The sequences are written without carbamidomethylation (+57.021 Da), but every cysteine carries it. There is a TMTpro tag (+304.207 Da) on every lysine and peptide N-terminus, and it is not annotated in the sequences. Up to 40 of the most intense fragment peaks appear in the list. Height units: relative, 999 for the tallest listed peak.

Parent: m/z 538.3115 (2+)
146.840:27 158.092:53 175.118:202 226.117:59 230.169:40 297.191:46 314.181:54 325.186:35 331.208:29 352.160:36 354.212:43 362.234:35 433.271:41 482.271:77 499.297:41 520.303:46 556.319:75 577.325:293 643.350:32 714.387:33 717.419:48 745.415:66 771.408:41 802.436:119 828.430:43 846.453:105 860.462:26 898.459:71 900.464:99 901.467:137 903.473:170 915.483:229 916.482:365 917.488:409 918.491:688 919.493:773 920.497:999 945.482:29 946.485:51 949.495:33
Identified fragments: y1 +R (175.118); y3 +GV (331.208); y5 +PA (499.297); y6 +G (556.319); y7 +S (643.350); y8 +A (714.387); b1 +G (362.234); b2 +A (433.271); b3 +S (520.303); b4 +G (577.325); b6 +PA (745.415); b7 +G (802.436); y1-NH3 (158.092); y3-NH3 (314.181); y5-NH3 (482.271); a6 (717.419); int(GPA) (226.117); int(PAGV) (325.186)
Shortlist: {"GASGPAGVR": "99%"}
Elemental formula: C39[13C]7H79N13[15N]2O14; Precursor mass error: -2.0 ppm; Explained intensity: 23%; Backbone bonds with an ion: 7 of 8; Order taken from the database: P5-A6

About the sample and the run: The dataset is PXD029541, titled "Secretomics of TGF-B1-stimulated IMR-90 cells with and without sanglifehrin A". Biological source: Homo sapiens. Recorded for this sample: strain: IMR-90; material: lung fibroblast culture supernatant (secretome); method: TMT multiplexed, Orbitrap Fusion Lumos; extract: tryptic peptides. The peptides result from digestion with trypsin.